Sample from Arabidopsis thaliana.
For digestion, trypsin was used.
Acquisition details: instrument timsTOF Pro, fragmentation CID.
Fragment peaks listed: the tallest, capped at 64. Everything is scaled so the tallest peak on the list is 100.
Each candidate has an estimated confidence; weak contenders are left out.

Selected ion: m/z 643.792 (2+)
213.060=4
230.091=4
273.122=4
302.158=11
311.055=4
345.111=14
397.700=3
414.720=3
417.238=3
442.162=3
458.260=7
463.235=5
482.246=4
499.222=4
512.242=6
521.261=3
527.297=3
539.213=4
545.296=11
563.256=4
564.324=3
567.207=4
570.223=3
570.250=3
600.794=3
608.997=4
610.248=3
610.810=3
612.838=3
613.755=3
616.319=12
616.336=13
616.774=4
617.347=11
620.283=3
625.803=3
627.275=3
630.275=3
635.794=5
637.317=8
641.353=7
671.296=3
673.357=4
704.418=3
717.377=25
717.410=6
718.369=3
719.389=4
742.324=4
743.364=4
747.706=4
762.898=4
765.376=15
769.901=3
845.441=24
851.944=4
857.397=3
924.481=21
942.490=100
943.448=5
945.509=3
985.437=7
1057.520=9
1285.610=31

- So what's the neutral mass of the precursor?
  The calculation (m/z − 1.00728) × 2 returns 1285.569 Da.

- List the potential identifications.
  NDDPQTASRPW (firm, 99%)

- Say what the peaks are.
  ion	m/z
y(2) +PW	302.158
y(3) +R	458.260
y(4) +S	545.296
y(6) +TA	717.377
y(7) +Q	845.441
y(8) +P	942.490
y(9) +D	1057.520
b(3) +NDD	345.111
b(4) +P	442.162
b(5) +Q	570.223
b(9)	985.437
y(8)-H2O	924.481
y(8)-NH3^2	463.235